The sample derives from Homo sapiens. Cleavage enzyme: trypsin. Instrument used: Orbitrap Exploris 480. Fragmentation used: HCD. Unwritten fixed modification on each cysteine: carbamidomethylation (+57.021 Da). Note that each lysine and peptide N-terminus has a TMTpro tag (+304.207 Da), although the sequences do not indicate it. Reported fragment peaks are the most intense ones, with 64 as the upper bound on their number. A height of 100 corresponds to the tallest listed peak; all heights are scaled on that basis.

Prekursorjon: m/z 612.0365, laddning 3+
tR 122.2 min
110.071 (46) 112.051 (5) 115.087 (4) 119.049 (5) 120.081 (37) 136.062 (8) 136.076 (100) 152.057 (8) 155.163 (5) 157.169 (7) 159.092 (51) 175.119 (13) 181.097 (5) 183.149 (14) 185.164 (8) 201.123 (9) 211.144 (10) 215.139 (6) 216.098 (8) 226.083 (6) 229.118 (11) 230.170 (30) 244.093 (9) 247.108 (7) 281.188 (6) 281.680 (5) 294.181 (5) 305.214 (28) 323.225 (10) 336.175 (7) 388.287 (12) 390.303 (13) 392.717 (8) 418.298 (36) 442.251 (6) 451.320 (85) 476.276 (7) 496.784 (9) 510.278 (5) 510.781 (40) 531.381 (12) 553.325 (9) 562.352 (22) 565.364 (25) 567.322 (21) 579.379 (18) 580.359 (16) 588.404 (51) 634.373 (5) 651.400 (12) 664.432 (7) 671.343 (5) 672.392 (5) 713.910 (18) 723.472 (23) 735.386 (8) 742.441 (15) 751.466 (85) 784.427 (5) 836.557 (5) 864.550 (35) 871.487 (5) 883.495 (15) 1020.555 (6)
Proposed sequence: ILGYIVEYQK [0.99]
Chemical formula: C75[13C]14H142N14[15N]4O22
Calculated monoisotopic mass: 1833.0897 Da
Mass error: -1.1 ppm
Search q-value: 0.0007
Source protein: Titin (TTN, Q8WZ42)
Location: 18071-18080
Protein's organism: Homo sapiens
Stretches of unproven order: none
Fragment annotation: Imm-Y (136.076), internal VE-CO (201.123), internal VE (229.118), y2-NH3(2+) (281.680), whole tag (305.214), a1 (390.303), b1 (418.298), y1 (451.320), b2 (531.381), y2-NH3 (562.352), y2 (579.379), b3 (588.404), a4 (723.472), y3 (742.441), b4 (751.466), a5 (836.557), b5 (864.550), y4 (871.487)